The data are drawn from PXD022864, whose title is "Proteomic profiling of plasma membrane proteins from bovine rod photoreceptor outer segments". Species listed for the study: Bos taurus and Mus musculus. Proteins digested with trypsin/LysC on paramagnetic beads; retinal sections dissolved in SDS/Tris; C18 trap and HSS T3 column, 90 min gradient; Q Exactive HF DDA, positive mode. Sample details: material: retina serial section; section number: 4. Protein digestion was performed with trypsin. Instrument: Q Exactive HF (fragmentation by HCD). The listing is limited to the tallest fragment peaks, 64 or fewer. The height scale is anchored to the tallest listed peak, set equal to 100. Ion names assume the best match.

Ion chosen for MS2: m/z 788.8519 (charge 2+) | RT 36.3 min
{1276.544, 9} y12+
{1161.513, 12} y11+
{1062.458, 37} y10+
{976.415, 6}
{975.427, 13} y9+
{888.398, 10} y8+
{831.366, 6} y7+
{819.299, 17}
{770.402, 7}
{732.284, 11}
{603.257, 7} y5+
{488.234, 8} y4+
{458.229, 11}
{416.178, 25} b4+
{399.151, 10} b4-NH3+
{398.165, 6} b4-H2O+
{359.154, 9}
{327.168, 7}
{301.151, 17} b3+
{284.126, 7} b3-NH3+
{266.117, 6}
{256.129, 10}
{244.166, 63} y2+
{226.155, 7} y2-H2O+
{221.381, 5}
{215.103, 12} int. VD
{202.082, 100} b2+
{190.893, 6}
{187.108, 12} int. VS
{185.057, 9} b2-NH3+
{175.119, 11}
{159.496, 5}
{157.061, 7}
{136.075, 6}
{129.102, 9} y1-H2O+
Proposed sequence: SNVDVSSGVEDEDPK 99%
Modifications: none
Chemical formula: C63H101N17O30
Share of listed intensity explained: 75%
Backbone bonds with an ion: 10 of 14
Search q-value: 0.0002
From protein: Membrane-associated phosphatidylinositol transfer protein 3 (Pitpnm3, Q3UHE1)
Protein positions: 321-335
Neutral mass: 1575.689 Da
Order not fixed by the main ion series: S1-N2, V9-E10, E12-D13, P14-K15